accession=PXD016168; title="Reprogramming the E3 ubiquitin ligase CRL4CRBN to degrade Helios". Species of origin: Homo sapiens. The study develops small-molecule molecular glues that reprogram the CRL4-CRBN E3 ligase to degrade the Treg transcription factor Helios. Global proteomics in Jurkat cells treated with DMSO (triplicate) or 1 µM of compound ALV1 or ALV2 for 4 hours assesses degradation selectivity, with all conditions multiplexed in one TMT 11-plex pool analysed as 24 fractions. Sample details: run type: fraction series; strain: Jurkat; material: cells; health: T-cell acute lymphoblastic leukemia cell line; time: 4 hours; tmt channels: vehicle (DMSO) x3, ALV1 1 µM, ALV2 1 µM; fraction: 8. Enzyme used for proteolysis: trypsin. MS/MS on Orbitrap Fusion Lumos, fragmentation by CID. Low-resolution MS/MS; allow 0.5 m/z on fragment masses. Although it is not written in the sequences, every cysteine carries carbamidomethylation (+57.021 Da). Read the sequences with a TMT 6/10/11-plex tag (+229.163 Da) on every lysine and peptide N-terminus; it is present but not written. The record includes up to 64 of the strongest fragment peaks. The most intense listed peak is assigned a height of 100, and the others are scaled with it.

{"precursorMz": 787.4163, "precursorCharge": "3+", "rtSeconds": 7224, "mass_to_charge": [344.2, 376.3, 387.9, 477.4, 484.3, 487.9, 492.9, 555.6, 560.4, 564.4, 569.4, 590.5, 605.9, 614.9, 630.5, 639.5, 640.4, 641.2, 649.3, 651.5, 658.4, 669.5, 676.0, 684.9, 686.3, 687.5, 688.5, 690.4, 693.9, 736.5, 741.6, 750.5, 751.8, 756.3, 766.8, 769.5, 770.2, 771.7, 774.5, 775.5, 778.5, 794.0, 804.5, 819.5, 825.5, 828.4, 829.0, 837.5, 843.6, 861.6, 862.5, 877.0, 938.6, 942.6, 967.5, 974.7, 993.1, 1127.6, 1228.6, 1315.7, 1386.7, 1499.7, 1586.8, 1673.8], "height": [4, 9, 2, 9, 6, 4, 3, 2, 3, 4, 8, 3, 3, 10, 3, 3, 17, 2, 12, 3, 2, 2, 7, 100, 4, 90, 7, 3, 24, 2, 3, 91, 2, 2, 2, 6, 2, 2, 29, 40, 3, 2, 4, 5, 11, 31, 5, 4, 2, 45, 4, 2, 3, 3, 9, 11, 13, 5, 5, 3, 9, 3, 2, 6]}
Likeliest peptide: QQGFNYCTSAISSPLTK, firm
Modified residues: only the fixed ones
Theoretical neutral mass: 2359.2248 Da
Precursor mass error: +1.0 ppm
Share of listed intensity explained: 79%
Backbone bonds with an ion: 13 of 16
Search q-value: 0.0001
Peaks accounted for:
- 684.9: b10-H2O^2+
- 750.5: b11^2+
- 687.5: y4
- 861.6: y6
- 828.4: b13-H2O^2+
- 774.5: y5
- 693.9: b10^2+
- 993.1: b16^2+ or y16-H2O^2+
- 649.3: b9-H2O^2+
- 974.7: y7
- 614.9: b8^2+
- 376.3: y1
- 1386.7: b10
- 477.4: y2
- 967.5: b6
- 688.5: y4 isotope
- 1673.8: b13
- 1127.6: b7
- 1228.6: b8
- 837.5: b13^2+
- 344.2: y4^2+
- 862.5: y6 isotope
- 804.5: b5
- 487.9: y7^2+
- 690.4: b4
- 1499.7: b11
- 1315.7: b9
- 942.6: b15^2+
- 741.6: b11-H2O^2+
- 590.5: y3
- 605.9: b8-H2O^2+
- 669.5: y4-H2O
- 877.0: b14-H2O^2+
- 658.4: b9^2+
- 843.6: y6-H2O
- 387.9: y5^2+
- 1586.8: b12